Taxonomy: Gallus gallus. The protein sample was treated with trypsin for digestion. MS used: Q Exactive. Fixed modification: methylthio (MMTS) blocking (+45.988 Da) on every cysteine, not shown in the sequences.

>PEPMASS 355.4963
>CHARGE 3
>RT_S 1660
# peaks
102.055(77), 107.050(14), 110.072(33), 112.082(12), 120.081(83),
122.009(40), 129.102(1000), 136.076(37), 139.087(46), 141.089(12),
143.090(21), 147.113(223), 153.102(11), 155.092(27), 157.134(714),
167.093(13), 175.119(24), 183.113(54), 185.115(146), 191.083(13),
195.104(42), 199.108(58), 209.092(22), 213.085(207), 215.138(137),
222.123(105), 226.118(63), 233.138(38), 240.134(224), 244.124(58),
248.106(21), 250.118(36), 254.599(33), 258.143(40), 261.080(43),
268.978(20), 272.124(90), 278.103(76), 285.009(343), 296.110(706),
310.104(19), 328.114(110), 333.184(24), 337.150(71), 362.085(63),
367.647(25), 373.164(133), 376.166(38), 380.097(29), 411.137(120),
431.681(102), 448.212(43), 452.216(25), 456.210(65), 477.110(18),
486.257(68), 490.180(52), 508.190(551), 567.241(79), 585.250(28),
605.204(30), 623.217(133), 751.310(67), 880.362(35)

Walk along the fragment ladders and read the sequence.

At charge 3+, a precursor m/z of 355.4963 gives a neutral mass of 1063.467 Da.

y series | from C-terminus | start H2O + H+ (19.018):
y1 147.113: +128.095 = K
y2 296.110: +148.997 = C(+45.99)
y3 411.137: +115.027 = D
y4 508.190: +97.053 = P
y5 623.217: +115.027 = D
y6 751.310: +128.093 = K
y7 880.362: +129.052 = E
How far from the last y ion to MH+? 184.11 = maybe A + L/I; order not shown

The steps fix [gap 184.11]EKDPDCK, where a mass stands for residues that they leave open.

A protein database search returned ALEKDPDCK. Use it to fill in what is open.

The gap of 184.11 is AL, calculated 184.121.
Calculated mass 1063.468 Da; observed 1063.467 Da.

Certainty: 99%
Assignments: imm(E) (102.06) | y1-H2O (129.10) | y1 (147.11) | a2 (157.13) | int(EK-H2O) (240.13) | y4++ (254.60) | int(EK) (258.14) | y2 (296.11) | int(DPD) (328.11) | int(PDC) (362.09) | y6-NH3++ (367.65) | y3 (411.14) | int(KDPD) (456.21) | int(DPDC) (477.11) | int(LEKD) (486.26) | y4-H2O (490.18) | y4 (508.19) | y5-H2O (605.20) | y5 (623.22) | y6 (751.31) | y7 (880.36)